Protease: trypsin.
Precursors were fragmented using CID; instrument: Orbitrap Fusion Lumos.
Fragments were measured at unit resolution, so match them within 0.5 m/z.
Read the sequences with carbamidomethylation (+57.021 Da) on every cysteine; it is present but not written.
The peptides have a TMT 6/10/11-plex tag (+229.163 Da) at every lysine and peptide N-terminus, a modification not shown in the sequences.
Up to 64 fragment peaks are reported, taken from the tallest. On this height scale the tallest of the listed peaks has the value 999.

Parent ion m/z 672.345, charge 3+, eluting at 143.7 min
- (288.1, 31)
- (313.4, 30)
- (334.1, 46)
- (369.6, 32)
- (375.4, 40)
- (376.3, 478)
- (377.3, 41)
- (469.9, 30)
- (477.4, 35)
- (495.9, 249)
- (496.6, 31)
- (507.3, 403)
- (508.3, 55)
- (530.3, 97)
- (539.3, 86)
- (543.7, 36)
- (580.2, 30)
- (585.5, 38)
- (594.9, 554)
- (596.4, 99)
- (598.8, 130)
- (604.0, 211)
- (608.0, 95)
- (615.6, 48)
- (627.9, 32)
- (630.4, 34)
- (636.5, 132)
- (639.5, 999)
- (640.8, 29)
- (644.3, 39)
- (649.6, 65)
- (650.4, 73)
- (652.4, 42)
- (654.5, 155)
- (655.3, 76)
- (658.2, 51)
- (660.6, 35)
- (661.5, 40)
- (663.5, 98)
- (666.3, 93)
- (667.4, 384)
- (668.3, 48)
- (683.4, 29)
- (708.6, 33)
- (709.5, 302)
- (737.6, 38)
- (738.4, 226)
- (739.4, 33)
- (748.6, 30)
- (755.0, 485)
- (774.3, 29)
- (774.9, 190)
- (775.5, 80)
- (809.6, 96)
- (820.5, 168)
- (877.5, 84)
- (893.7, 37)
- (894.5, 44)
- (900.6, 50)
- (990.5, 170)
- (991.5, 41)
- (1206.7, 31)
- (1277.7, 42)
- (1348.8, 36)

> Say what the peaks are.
{"376.3": "y1 +K", "507.3": "y2 +M", "667.4": "y3 +C", "738.4": "y4 +A", "809.6": "y5 +A", "469.9": "y6^2 +E", "877.5": "b5", "990.5": "b6 +L", "495.9": "b6^2", "539.3": "b7^2 +S", "1206.7": "b8 +E", "604.0": "b8^2", "1277.7": "b9 +A", "639.5": "b9^2", "1348.8": "b10 +A", "755.0": "b11^2 +C", "820.5": "b12^2 +M", "650.4": "y3-NH3", "530.3": "b7-H2O^2", "594.9": "b8-H2O^2", "630.4": "b9-H2O^2", "377.3": "y1 iso1", "508.3": "y2 iso1", "668.3": "y3 iso1", "739.4": "y4 iso1", "991.5": "b6 iso1"}

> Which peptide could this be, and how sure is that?
EIEEFLSEAACMK, 99%